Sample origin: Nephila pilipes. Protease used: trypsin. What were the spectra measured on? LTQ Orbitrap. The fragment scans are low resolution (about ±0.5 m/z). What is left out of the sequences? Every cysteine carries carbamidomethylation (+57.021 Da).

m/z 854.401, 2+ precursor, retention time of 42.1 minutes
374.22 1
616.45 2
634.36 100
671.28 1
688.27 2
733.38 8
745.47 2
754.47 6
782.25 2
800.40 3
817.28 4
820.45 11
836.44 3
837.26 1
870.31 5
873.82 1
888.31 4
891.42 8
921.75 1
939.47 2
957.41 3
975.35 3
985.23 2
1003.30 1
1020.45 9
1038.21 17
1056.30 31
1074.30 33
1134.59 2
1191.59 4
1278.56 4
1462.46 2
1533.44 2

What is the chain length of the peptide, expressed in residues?
A total of 18 residues.

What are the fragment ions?
y4+ = 374.22; y6+ +PY = 634.36; y7+ +V = 733.38; y8+ +S = 820.45; y9+ +A = 891.42; y10+ +E = 1020.45; y11+ +N = 1134.59; y12+ +G = 1191.59; y13+ +S = 1278.56; y16++ +GGD = 754.47; b8+ = 688.27; b9+ +E = 817.28; b10+ +A = 888.31; b11+ +S = 975.35; b12+ +V = 1074.30; b8-NH3+ = 671.28; b9-NH3+ = 800.40; b10-H2O+ = 870.31; b11-H2O+ = 957.41; b12-H2O+ = 1056.30

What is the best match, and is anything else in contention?
- SLGGDSGNEASVPYGAAR [99%]

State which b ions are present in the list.
b8, b9, b10, b11 and b12.

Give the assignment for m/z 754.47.
The ion y16++ gives the peak at m/z 754.47; it corresponds to the last 16 residues (GGDSGNEASVPYGAAR), charge 2+.